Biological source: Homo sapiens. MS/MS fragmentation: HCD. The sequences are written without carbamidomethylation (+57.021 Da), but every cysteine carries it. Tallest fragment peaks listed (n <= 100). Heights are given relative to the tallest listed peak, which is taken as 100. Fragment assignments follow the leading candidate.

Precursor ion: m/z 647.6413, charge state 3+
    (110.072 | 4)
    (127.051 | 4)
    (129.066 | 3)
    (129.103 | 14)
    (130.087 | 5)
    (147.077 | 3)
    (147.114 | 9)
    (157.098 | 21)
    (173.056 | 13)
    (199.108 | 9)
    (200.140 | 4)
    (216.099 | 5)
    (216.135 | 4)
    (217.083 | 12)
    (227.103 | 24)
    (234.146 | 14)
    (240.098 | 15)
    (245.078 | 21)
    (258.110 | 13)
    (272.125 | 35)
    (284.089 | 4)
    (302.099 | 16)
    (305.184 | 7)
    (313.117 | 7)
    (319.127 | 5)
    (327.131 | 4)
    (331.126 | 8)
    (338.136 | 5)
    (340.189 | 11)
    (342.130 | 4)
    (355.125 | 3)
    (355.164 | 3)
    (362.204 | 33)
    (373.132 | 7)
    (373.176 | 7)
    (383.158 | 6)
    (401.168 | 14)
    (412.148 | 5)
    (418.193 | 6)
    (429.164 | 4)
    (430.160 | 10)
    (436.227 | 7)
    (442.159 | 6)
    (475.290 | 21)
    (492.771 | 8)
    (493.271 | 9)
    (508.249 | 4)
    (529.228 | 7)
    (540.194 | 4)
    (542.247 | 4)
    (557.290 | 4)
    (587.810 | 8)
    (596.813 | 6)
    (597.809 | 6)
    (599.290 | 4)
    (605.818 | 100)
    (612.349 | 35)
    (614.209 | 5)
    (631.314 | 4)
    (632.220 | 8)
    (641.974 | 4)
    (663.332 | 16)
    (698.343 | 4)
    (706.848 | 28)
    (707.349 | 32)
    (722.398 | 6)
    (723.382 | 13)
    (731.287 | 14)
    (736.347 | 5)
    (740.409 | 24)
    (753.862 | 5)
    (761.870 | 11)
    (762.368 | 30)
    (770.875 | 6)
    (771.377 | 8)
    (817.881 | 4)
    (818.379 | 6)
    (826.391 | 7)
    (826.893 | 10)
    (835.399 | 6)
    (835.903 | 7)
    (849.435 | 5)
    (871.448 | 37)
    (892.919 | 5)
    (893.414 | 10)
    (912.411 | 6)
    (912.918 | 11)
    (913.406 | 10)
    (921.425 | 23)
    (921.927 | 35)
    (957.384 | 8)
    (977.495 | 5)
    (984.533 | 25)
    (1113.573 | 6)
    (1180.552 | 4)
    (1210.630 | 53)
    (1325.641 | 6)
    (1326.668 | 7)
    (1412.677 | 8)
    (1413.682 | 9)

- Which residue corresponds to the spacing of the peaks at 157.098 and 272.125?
  The match is aspartate (D): gap 115.027, residue mass 115.027.

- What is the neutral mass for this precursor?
  Result 1939.902 Da; calc: (m/z − 1.00728) × 3.

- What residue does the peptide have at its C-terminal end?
  The residue is lysine (K).

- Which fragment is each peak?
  {"110.072": "immonium H", "129.066": "internal GA", "129.103": "a2+", "130.087": "y1-NH3+", "147.114": "y1+", "157.098": "b2+", "173.056": "internal GD", "199.108": "internal PE-CO", "216.099": "internal QS", "216.135": "y2-H2O+", "217.083": "internal DE-CO", "227.103": "internal PE", "234.146": "y2+", "240.098": "internal EQ-H2O", "245.078": "internal DE", "258.110": "internal EQ", "272.125": "b3+", "284.089": "internal GDE-H2O", "302.099": "internal GDE", "305.184": "y3+", "313.117": "internal QSD-H2O", "331.126": "internal QSD", "340.189": "internal PEL", "342.130": "internal DPE", "362.204": "y4+", "373.176": "a4+", "383.158": "b4-H2O+", "401.168": "b4+", "429.164": "internal SDPE", "430.160": "internal GDEQ", "436.227": "y8++", "475.290": "y5+", "492.771": "y9++", "493.271": "y9++ isotope", "529.228": "b5+", "557.290": "y10++", "596.813": "y11-H2O++", "599.290": "internal PELMQ", "605.818": "y11++", "612.349": "y6+", "663.332": "y12++", "706.848": "y13++", "707.349": "y13++ isotope", "722.398": "y7-H2O+", "723.382": "y7-NH3+", "731.287": "b7+", "736.347": "internal PELMQH", "740.409": "y7+", "761.870": "y14-H2O++", "762.368": "y14-NH3++", "770.875": "y14++", "771.377": "y14++ isotope", "826.391": "y15-H2O++", "826.893": "y15-NH3++", "835.399": "y15++", "835.903": "y15++ isotope", "871.448": "y8+", "892.919": "y16++", "893.414": "y16++ isotope", "912.411": "y17-H2O++", "912.918": "y17-NH3++", "921.425": "y17++", "921.927": "y17++ isotope", "957.384": "b9+", "984.533": "y9+", "1113.573": "y10+", "1210.630": "y11+", "1412.677": "y13+", "1413.682": "y13+ isotope"}

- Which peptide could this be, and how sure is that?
  1. VGDEQSDPELMQHLGASK, 0.99

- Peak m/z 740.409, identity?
  m/z 740.409 is identified as y7+, representing the last 7 residues (QHLGASK), charge 1+.

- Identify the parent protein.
  GTP cyclohydrolase 1 feedback regulatory protein (GCHFR, P30047), residues 19 to 36.

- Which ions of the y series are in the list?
  y1, y2, y3, y4, y5, y6, y7, y8, y9, y10, y11, y12, y13, y14, y15, y16 and y17.